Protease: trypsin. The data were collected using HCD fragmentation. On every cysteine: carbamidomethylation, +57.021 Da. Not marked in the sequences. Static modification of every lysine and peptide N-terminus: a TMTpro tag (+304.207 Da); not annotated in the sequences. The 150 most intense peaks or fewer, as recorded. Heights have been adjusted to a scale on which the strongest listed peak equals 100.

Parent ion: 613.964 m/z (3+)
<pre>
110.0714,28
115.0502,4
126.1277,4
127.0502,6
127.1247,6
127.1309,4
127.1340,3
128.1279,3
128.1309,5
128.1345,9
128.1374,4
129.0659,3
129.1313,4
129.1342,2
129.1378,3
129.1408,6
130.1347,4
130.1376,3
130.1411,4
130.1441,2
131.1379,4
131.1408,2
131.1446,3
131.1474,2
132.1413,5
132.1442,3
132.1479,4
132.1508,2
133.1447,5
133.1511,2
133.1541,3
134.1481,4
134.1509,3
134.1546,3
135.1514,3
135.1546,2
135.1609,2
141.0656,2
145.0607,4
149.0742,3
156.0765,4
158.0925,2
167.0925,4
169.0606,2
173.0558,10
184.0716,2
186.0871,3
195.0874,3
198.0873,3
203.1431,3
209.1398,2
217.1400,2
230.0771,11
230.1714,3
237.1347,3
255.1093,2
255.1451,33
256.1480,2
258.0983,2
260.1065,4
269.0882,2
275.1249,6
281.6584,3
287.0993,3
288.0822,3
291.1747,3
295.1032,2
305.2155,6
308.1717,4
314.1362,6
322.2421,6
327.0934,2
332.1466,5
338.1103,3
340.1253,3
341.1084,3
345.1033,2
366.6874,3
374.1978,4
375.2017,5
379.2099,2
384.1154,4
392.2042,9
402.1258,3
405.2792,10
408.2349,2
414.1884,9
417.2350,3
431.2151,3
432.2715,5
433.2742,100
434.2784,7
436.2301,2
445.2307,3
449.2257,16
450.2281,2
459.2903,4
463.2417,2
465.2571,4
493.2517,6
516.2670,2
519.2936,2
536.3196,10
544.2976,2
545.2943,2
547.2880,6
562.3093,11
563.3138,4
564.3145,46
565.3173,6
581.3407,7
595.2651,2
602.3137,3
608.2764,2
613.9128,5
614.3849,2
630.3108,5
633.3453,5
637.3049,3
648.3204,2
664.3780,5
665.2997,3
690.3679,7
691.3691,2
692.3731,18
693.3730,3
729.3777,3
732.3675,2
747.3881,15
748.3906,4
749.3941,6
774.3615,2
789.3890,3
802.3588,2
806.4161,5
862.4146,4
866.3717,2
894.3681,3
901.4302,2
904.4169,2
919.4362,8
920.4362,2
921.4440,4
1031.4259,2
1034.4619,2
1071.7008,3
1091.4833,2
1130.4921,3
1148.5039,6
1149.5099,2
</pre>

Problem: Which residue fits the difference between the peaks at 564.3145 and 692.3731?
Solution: The two peaks differ by 128.0586; this matches glutamine (Q), residue mass 128.0586.

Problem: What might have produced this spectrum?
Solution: QMQGGDGDGGALGHHV 99%

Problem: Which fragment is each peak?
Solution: immonium H 110.0714, internal-GG 115.0502, tag reporter 126.1277, tag reporter 127.1247, tag reporter 127.1309, tag reporter 127.1340, tag reporter 128.1279, tag reporter 128.1309, tag reporter 128.1345, tag reporter 128.1374, internal-GA 129.0659, tag reporter 129.1313, tag reporter 129.1342, tag reporter 129.1378, tag reporter 129.1408, tag reporter 130.1347, tag reporter 130.1376, tag reporter 130.1411, tag reporter 130.1441, tag reporter 131.1379, tag reporter 131.1408, tag reporter 131.1446, tag reporter 131.1474, tag reporter 132.1413, tag reporter 132.1442, tag reporter 132.1479, tag reporter 132.1508, tag reporter 133.1447, tag reporter 133.1511, tag reporter 133.1541, tag reporter 134.1481, tag reporter 134.1509, tag reporter 134.1546, tag reporter 135.1514, tag reporter 135.1546, tag reporter 135.1609, internal-GD-CO 145.0607, internal-QG-CO 158.0925, internal-GH-CO 167.0925, internal-GD 173.0558, internal-QG 186.0871, internal-GH 195.0874, internal-GGD 230.0771, y2-H2O 237.1347, y2 255.1451, y2 13C 256.1480, internal-MQ 260.1065, internal-HH 275.1249, y5 2+ 281.6584, internal-GGDG 287.0993, internal-DGD 288.0822, whole tag 305.2155, internal-LGH 308.1717, internal-GHH 332.1466, internal-GDGD 345.1033, y8 2+ 374.1978, internal-ALGH 379.2099, y3 392.2042, a1 405.2792, y4-H2O 431.2151, b1 433.2742, b1 13C 434.2784, internal-LGHH 445.2307, y4 449.2257, y4 13C 450.2281, a2 536.3196, b2-NH3 547.2880, y5 562.3093, y5 13C 563.3138, b2 564.3145, b2 13C 565.3173, y6 633.3453, a3 664.3780, y7 690.3679, y7 13C 691.3691, b3 692.3731, b3 13C 693.3730, b4-NH3 732.3675, y8 747.3881, y8 13C 748.3906, b4 749.3941, b5-NH3 789.3890, b5 806.4161, y9 862.4146, y10-H2O 901.4302, b6-NH3 904.4169, y10 919.4362, precursor 2+ 920.4362, b6 921.4440, y11 1034.4619, y12 1091.4833, y13-H2O 1130.4921, y13 1148.5039, y13 13C 1149.5099

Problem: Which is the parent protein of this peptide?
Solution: Septin-2 (SEPTIN2, Q15019), residues 346 to 361.